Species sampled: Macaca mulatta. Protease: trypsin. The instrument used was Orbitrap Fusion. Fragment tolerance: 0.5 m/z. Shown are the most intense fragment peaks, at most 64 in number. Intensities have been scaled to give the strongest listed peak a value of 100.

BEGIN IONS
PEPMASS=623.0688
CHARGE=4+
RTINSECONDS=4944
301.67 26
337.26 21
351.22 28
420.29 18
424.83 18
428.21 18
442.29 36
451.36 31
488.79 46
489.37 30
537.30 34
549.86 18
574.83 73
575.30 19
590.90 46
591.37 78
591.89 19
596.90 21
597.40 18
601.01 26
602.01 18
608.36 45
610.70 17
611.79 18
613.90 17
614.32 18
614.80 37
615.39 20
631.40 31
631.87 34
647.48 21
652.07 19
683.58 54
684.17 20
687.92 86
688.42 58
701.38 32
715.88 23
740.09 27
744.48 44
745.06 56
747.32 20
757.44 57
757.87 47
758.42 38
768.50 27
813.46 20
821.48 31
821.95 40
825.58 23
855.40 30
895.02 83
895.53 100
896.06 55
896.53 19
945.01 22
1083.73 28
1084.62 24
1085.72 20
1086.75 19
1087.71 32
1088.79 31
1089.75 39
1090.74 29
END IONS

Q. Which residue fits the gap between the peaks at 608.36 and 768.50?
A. The spacing of 160.14 matches cysteine (C) with carbamidomethylation, whose residue mass is 160.03.

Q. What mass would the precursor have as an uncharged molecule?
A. M = (m/z − 1.00728) × 4 = 2488.246 Da.

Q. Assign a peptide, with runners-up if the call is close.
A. [TMTpro]-HC[Carbamidomethyl]VFQGDLLLFSC[Carbamidomethyl]AGAHPR [99%]

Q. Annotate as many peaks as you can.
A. 537.30 -> y5, 608.36 -> y6, 768.50 -> y7, 855.40 -> y8, 428.21 -> y8^2+, 614.80 -> y11^2+, 757.44 -> y14^2+, 821.48 -> y15^2+, 895.02 -> y16^2+, 683.58 -> y18^3+, 442.29 -> b1, 301.67 -> b2^2+, 701.38 -> b3, 351.22 -> b3^2+, 424.83 -> b4^2+, 488.79 -> b5^2+, 574.83 -> b7^2+, 631.40 -> b8^2+, 687.92 -> b9^2+, 744.48 -> b10^2+

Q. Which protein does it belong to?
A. alpha-1,6-mannosyl-glycoprotein 6-beta-N-acetylglucosaminyltransferase (MGAT5, G7NB12), residues 701 to 719.